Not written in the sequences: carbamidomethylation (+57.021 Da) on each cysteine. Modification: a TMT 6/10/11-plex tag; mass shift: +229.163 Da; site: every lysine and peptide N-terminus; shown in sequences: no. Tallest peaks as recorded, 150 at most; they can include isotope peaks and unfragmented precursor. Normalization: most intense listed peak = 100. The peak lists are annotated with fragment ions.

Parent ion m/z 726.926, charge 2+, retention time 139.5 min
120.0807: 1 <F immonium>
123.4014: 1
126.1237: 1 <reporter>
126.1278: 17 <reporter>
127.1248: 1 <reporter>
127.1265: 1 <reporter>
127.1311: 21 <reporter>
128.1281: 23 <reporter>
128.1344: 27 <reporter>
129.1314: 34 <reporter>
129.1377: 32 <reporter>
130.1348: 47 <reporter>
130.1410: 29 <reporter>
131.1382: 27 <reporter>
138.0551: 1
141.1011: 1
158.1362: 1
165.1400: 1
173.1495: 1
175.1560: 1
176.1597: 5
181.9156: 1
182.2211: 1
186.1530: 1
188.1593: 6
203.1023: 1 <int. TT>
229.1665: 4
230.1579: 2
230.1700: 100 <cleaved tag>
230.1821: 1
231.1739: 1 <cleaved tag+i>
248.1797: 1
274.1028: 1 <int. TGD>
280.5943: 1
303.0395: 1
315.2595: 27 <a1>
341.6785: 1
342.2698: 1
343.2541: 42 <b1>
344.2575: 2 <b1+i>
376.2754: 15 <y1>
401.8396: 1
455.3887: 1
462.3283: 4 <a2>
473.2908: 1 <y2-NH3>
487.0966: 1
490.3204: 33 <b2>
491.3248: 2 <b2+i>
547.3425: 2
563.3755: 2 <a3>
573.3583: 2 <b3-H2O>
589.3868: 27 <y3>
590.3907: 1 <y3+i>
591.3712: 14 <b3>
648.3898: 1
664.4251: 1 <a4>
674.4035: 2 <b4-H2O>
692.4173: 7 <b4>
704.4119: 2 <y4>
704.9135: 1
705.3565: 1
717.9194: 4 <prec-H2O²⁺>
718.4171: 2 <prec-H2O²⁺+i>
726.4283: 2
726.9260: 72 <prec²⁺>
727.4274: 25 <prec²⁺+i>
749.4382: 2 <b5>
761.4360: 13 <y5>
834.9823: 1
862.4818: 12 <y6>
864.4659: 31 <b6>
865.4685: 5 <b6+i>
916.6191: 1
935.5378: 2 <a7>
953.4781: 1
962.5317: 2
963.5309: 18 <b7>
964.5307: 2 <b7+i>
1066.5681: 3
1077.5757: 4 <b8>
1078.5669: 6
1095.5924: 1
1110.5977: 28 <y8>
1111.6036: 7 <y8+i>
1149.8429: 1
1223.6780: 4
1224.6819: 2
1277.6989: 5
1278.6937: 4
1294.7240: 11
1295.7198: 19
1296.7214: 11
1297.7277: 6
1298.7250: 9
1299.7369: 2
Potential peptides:
1. IFTTGDVNK - 0.99
Modifications: only the fixed ones | Chemical formula: C60[13C]8H111N13[15N]2O19 | Cleavages seen: 8 of 8 | Protein: Mitochondrial adenyl nucleotide antiporter SLC25A24 (SLC25A24, Q6NUK1) | Position in protein: 63-71 | Species: Homo sapiens | Residues the ladder does not order: none

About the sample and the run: Taxonomy: Homo sapiens. Experimental condition: material: lung tissue; clinical group: never-smoker lung adenocarcinoma without EGFR or ALK alteration; extract: tryptic peptides, high-pH reversed-phase fraction, global proteome; fraction: 17. Peptides were generated by digestion with trypsin. Which instrument and fragmentation? Q Exactive and HCD.